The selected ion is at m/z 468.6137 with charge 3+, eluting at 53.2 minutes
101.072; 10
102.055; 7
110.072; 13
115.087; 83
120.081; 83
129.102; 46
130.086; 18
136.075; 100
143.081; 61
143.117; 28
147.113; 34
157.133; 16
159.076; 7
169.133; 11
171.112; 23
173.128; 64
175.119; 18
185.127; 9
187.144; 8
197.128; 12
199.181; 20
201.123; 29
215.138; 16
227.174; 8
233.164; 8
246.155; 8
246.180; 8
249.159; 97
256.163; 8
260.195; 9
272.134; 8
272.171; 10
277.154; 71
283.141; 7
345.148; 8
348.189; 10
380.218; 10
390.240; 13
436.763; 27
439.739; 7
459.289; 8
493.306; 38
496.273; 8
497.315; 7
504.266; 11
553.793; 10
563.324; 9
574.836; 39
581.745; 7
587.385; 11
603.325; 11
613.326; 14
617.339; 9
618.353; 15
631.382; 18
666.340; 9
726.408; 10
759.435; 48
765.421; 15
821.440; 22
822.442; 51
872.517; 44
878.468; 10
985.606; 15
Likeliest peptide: AALYILGDKAQLK - near certain
Modified residues: none; Theoretical neutral mass: 1402.8184 Da; Precursor error: +0.6 ppm; Matched intensity: 44%; Backbone bonds with an ion: 9 of 12; Protein match: Myotubularin-related protein 5 (SBF1, O95248); Order not shown by the fragments: G7-D8, A10-Q11
Ion assignments: 136.075 immonium Y | 115.087 a2 | 143.081 b2 | 759.435 y7 | 129.102 y1-H2O | 872.517 y8 | 574.836 y10 2+ | 493.306 y9 2+ | 147.113 y1 | 436.763 y8 2+ | 130.086 y1-NH3 | 631.382 y11 2+ | 985.606 y9 | 390.240 int. LYI | 587.385 y5 | 380.218 y7 2+ | 101.072 immonium Q | 348.189 int. ALY | 260.195 y2 | 256.163 b3 | 459.289 y4

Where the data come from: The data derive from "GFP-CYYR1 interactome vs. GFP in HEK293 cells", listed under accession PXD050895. The analysed material came from Homo sapiens. GFP-Trap pull-down from transfected HEK293 lysates, on-bead trypsin/LysC digestion, C18 StageTip desalting; nanoLC (50 cm C18, 91 min gradient) on Q Exactive HF-X, data-dependent top-20 HCD, label-free quantification. Recorded for this sample: strain: HEK293; material: cell lysate; extract: GFP-Trap affinity pull-down. Cleavage enzyme: trypsin. The spectra come from Q Exactive HF-X, and fragmentation was by HCD.